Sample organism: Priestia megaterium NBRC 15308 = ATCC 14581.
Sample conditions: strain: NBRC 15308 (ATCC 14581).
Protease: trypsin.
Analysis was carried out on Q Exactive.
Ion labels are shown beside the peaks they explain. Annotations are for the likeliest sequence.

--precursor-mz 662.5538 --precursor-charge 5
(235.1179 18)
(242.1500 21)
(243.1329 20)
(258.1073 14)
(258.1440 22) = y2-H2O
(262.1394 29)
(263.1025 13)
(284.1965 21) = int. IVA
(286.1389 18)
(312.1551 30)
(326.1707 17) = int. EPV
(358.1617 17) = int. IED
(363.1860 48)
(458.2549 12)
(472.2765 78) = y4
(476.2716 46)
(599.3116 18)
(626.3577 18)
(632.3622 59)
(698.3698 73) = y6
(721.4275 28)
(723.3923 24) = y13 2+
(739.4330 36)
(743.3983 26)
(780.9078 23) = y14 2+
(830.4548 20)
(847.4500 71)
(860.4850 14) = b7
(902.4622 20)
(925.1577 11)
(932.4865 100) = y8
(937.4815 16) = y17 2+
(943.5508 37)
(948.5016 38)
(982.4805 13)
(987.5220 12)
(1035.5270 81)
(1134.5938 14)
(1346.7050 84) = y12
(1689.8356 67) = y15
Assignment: LTKLEQFFDTIVAIEDVTNAKPHPEPVEK, 90%
Elemental formula: C151H238N36O47
Precursor error: -0.4 ppm
Bond coverage: 9 of 28
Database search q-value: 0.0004
Protein: Pyrophosphatase PpaX (ppaX, A0A0B6ARK3)
Position in protein: 118-146
Species: Priestia megaterium
Observed mass: 3307.733 Da
Order taken from the database: L1-F7, F8-V12, A13-I14, T18-K21, P22-H23, P24-E25, P26-K29